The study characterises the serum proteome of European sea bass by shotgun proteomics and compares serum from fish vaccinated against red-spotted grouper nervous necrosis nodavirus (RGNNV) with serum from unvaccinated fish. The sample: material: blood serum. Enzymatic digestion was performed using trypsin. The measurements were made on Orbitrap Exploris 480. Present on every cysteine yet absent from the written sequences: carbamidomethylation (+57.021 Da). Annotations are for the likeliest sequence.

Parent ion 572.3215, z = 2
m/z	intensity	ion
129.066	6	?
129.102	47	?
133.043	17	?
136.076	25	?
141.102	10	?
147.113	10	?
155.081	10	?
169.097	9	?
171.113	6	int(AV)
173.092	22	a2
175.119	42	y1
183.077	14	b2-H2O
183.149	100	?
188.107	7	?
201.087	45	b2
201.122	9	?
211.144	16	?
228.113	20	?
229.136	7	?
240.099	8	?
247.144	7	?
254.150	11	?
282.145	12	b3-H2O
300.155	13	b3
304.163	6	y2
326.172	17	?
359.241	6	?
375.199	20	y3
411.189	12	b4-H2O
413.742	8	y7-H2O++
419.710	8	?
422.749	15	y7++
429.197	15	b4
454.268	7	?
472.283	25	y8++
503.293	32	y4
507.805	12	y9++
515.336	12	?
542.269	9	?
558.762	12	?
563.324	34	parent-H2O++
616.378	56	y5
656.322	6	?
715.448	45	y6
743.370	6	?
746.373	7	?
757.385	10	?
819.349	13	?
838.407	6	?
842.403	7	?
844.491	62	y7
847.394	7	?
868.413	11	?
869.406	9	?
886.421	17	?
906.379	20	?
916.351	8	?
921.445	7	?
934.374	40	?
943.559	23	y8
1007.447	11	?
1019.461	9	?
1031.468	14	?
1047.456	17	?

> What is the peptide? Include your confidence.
{"EAVEVLKAER": "confident"}

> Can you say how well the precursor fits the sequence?
The calculated m/z is 572.3220, so the error is -1.0 ppm.

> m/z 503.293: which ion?
m/z 503.293 represents y4, namely the last 4 residues (KAER), charge 1+.

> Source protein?
Adenosine deaminase (ada, A0A8C4EY27), residues 276 to 285.

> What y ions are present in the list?
y1, y2, y3, y4, y5, y6, y7, y8 and y9.